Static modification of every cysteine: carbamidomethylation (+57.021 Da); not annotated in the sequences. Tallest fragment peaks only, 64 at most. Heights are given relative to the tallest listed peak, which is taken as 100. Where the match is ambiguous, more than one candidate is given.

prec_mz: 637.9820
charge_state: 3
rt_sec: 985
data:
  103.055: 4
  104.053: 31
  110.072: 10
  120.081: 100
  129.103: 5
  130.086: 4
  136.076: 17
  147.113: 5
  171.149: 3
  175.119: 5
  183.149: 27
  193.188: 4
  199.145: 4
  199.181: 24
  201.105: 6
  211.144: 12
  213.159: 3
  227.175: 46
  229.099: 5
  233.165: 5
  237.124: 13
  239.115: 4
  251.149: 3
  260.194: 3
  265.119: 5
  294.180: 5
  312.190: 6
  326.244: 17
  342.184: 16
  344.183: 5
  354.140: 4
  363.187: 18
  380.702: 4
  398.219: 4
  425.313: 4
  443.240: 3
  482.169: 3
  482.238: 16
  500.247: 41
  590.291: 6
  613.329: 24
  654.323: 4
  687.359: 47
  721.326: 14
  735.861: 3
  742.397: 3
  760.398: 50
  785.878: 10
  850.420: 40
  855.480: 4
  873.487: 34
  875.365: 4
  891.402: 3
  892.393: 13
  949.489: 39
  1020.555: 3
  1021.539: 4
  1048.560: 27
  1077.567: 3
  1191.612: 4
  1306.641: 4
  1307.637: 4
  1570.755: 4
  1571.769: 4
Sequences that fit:
1) MPITYDNGFLFIHTDK (confidence 99%)
Modifications: none
Calculated monoisotopic mass: 1910.9237 Da
Precursor error: +0.3 ppm
Backbone bonds with an ion: 12 of 15
From protein: Complement C5 (C5, P01031)
Organism: Homo sapiens
Precursor neutral mass: 1910.924 Da
Assignments: 120.081 [immonium F]; 760.398 [y6]; 500.247 [y4]; 873.487 [y7]; 104.053 [immonium M]; 183.149 [int PI-CO]; 613.329 [y5]; 363.187 [y3]; 136.076 [immonium Y]; 482.238 [y4-H2O]; 342.184 [b3]; 721.326 [b6]; 892.393 [b8]; 237.124 [int TY-CO]; 211.144 [int PI]; 785.878 [y13++]; 110.072 [immonium H]; 201.105 [a2]; 312.190 [int PIT]; 294.180 [int PIT-H2O]; 147.113 [y1]; 229.099 [b2]; 129.103 [y1-H2O]; 265.119 [int TY]; 239.115 [int HT]; 1571.769 [y13 isotope]; 1307.637 [y11 isotope]; 354.140 [int HTD]; 398.219 [int FIH]; 1191.612 [y10]; 130.086 [y1-NH3]; 380.702 [y6++]; 1570.755 [y13]; 855.480 [y7-H2O]; 875.365 [b8-NH3]; 1306.641 [y11]; 1020.555 [y8]; 1077.567 [y9]; 742.397 [y6-H2O]; 251.149 [int IH]

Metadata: organism=Homo sapiens. The protease used was trypsin. Which fragmentation method? HCD.